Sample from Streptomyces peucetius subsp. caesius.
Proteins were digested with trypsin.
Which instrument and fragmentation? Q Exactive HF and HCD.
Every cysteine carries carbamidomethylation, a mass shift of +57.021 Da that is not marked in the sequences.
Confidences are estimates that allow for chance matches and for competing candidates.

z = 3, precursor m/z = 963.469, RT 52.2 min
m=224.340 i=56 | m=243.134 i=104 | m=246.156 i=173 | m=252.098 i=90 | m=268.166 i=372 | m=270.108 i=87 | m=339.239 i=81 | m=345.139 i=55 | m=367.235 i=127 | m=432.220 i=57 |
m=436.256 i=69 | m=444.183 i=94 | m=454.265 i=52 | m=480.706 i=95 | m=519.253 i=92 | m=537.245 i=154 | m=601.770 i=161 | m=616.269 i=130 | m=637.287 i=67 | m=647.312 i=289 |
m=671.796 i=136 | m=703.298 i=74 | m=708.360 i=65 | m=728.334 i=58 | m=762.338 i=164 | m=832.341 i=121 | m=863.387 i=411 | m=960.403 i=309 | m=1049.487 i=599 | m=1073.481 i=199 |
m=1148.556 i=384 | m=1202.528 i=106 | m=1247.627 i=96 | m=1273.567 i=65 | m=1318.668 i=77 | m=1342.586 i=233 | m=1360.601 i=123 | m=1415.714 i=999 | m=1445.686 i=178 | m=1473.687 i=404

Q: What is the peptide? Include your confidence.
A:
  RDGDTASEQLEASLPAVVSVTDQSGEAR 99%

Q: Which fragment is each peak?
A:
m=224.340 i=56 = none | m=243.134 i=104 = internal LE | m=246.156 i=173 = y2+ | m=252.098 i=90 = none | m=268.166 i=372 = internal PAV | m=270.108 i=87 = none | m=339.239 i=81 = none | m=345.139 i=55 = internal SEQ | m=367.235 i=127 = internal PAVV | m=432.220 i=57 = y4+ |
m=436.256 i=69 = none | m=444.183 i=94 = b4+ | m=454.265 i=52 = internal PAVVS | m=480.706 i=95 = b9++ | m=519.253 i=92 = y5+ | m=537.245 i=154 = b10++ | m=601.770 i=161 = b11++ | m=616.269 i=130 = b6+ | m=637.287 i=67 = b12++ | m=647.312 i=289 = y6+ |
m=671.796 i=136 = b13-H2O++ | m=703.298 i=74 = b7+ | m=708.360 i=65 = y14++ | m=728.334 i=58 = b14-H2O++ | m=762.338 i=164 = y7+ | m=832.341 i=121 = b8+ | m=863.387 i=411 = y8+ | m=960.403 i=309 = b9+ | m=1049.487 i=599 = y10+ | m=1073.481 i=199 = b10+ |
m=1148.556 i=384 = y11+ | m=1202.528 i=106 = b11+ | m=1247.627 i=96 = y12+ | m=1273.567 i=65 = b12+ | m=1318.668 i=77 = y13+ | m=1342.586 i=233 = b13-H2O+ | m=1360.601 i=123 = b13+ | m=1415.714 i=999 = y14+ | m=1445.686 i=178 = a14+ | m=1473.687 i=404 = b14+

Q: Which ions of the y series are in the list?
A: y2, y4, y5, y6, y7, y8, y10, y11, y12, y13 and y14.

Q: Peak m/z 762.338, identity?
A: Ion y7+ is the peak at m/z 762.338: the last 7 residues (DQSGEAR), charge 1+.